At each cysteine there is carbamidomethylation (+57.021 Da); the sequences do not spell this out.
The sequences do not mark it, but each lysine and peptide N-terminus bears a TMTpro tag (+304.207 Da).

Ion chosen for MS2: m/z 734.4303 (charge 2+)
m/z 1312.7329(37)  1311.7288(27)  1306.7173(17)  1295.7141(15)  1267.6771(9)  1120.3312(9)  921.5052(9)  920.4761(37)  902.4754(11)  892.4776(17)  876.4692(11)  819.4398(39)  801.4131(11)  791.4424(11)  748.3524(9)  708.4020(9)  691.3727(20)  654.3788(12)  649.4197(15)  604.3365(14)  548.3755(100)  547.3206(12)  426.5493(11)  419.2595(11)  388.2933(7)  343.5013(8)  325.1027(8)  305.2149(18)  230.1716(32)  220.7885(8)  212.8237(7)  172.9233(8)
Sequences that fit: {"GGQGSQTPK": "99%"}
PTMs: only the fixed ones | Calculated monoisotopic mass: 1466.8338 Da | Error: +8.3 ppm | Matched intensity: 53% | Bond coverage: 6 of 8 | Observed mass: 1466.846 Da | Residues the ladder does not order: G1-G2, P8-K9
Labelled peaks: [(548.38, "y2"), (649.42, "y3"), (419.26, "b2"), (547.32, "b3"), (604.34, "b4"), (691.37, "b5"), (819.44, "b6"), (920.48, "b7"), (801.41, "b6-H2O"), (902.48, "b7-H2O"), (791.44, "a6"), (305.21, "cleaved tag")]

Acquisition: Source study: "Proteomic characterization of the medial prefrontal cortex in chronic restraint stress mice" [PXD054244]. The sample comes from Mus musculus. Conditions of this sample: material: medial prefrontal cortex. The proteins had been digested by trypsin. Instrument used: Orbitrap Fusion Lumos.